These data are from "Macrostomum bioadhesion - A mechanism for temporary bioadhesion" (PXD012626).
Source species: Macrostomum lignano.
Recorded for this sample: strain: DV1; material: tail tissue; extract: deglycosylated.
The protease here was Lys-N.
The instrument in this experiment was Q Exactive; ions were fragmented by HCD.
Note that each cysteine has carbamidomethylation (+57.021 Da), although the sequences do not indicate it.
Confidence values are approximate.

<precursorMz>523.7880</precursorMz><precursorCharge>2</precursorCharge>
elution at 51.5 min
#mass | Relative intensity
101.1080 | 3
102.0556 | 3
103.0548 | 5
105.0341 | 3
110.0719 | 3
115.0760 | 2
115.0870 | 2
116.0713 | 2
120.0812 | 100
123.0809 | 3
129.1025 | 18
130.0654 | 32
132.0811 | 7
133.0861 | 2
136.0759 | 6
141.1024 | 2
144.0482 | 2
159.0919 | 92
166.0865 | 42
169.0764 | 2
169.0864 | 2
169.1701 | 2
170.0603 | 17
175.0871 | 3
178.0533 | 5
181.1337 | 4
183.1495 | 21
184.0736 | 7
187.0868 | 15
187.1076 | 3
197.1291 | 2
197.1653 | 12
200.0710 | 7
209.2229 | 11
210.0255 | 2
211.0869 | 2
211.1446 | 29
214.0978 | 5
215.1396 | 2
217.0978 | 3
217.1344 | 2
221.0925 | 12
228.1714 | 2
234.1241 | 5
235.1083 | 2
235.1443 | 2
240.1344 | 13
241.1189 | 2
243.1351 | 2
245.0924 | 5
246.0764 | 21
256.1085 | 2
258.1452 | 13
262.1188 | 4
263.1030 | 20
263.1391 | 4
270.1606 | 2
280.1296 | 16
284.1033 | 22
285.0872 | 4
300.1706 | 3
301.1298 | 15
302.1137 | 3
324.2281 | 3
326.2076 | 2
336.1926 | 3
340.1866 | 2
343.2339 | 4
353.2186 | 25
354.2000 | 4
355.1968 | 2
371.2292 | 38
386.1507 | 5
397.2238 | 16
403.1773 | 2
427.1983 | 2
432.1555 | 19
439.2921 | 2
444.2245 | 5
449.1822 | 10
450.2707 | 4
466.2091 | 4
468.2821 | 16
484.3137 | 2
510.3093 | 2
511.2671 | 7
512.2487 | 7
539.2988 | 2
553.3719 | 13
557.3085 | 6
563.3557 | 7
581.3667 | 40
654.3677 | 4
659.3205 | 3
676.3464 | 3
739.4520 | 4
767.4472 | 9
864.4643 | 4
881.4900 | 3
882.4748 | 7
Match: KELPIWNF
P(correct): 0.99
Lower-ranked matches: none close
PTMs: none | Formula: C52H75N11O12 | Mass error: +1.7 ppm | Matched intensity: 63% | Backbone bonds with an ion: 6 of 7 | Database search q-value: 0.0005 | Cleavage: one end was not made by the enzyme | Order not shown by the fragments: K1-E2
Fragment annotation: a1 = 101.1080, imm E = 102.0556, imm F = 120.0812, imm W = 159.0919, y1 = 166.0865, internal LP-CO = 183.1495, internal LP = 211.1446, internal EL-CO = 215.1396, b2-H2O = 240.1344, b2-NH3 = 241.1189, internal EL = 243.1351, b2 = 258.1452, y2-H2O = 262.1188, y2-NH3 = 263.1030, y2 = 280.1296, internal IW = 300.1706, internal WN = 301.1298, internal LPI = 324.2281, internal ELP = 340.1866, a3 = 343.2339, b3-H2O = 353.2186, b3-NH3 = 354.2000, b3 = 371.2292, internal PIW = 397.2238, y3-NH3 = 449.1822, b4-H2O = 450.2707, y3 = 466.2091, b4 = 468.2821, internal LPIW = 510.3093, internal PIWN = 511.2671, a5 = 553.3719, b5-H2O = 563.3557, b5 = 581.3667, y5-NH3 = 659.3205, y5 = 676.3464, a6 = 739.4520, b6 = 767.4472, b7-NH3 = 864.4643, b7 = 881.4900